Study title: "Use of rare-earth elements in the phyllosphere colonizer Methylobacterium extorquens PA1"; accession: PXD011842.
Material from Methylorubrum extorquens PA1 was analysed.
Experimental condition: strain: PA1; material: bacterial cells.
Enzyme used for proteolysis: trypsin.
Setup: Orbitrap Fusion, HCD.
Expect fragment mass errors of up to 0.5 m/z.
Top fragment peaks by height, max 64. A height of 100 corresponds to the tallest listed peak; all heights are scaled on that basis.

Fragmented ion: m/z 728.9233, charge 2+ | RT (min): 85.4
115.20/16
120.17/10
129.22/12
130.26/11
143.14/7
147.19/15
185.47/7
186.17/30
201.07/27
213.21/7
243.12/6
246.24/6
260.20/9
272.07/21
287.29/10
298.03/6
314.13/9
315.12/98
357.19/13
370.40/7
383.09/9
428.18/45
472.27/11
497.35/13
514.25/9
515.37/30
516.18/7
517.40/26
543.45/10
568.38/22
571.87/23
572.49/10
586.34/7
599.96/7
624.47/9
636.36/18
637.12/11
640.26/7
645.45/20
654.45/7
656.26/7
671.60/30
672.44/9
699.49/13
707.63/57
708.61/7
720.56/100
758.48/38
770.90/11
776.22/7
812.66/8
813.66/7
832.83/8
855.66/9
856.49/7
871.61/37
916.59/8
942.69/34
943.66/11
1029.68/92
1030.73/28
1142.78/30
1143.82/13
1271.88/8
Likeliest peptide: [Carbamyl]-AAEISAILKEQIK (confidence 90%)
Monoisotopic mass: 1455.8297 Da | Mass error: +1.6 ppm | Protein match: ATP synthase subunit alpha (atpA, A9W2R3) | Residues whose order the peaks leave open: E10-Q11
Annotated peaks: 147.19 [y1], 260.20 [y2], 517.40 [y4], 645.45 [y5], 758.48 [y6], 871.61 [y7], 942.69 [y8], 1029.68 [y9], 1142.78 [y10], 571.87 [y10 2+], 1271.88 [y11], 636.36 [y11 2+], 115.20 [b1], 186.17 [b2], 315.12 [b3], 428.18 [b4], 586.34 [b6], 699.49 [b7], 812.66 [b8], 129.22 [y1-H2O], 370.40 [y3-H2O], 497.35 [b5-H2O], 568.38 [b6-H2O], 287.29 [a3], 515.37 [b5 or y9 2+], 943.66 [y8 isotope], 1030.73 [y9 isotope], 1143.82 [y10 isotope]